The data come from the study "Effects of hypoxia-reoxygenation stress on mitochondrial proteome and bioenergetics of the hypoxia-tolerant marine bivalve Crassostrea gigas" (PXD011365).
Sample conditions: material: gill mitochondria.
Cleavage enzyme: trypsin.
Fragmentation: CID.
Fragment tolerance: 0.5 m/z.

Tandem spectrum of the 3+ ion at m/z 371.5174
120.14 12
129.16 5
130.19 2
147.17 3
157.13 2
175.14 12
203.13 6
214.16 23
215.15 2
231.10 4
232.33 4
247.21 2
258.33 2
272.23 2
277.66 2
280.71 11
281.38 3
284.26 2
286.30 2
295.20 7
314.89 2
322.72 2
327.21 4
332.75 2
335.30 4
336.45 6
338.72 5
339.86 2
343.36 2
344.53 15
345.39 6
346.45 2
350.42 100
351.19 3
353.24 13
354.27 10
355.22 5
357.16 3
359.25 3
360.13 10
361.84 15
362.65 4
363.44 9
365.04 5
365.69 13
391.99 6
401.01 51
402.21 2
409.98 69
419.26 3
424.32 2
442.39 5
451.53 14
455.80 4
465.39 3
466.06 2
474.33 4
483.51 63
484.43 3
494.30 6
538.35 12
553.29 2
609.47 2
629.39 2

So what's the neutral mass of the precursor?
(m/z − 1.00728) × 3 = 1111.530 Da.

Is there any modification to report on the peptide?
Yes. To be listed: oxidation on M2.

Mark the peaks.
immonium F 120.14, y1 175.14, y2-H2O 214.16, y5^2 280.71, b2 295.20, y3 360.13, prec-H2O^3 365.69, y7-H2O^2 401.01, y7^2 409.98, y8^2 483.51, b4 553.29

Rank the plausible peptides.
{"FM(+15.99)EETVKGR": 0.99}

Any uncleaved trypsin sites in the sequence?
1 altogether: after K7.

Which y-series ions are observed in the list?
y1, y3, y5, y7 and y8.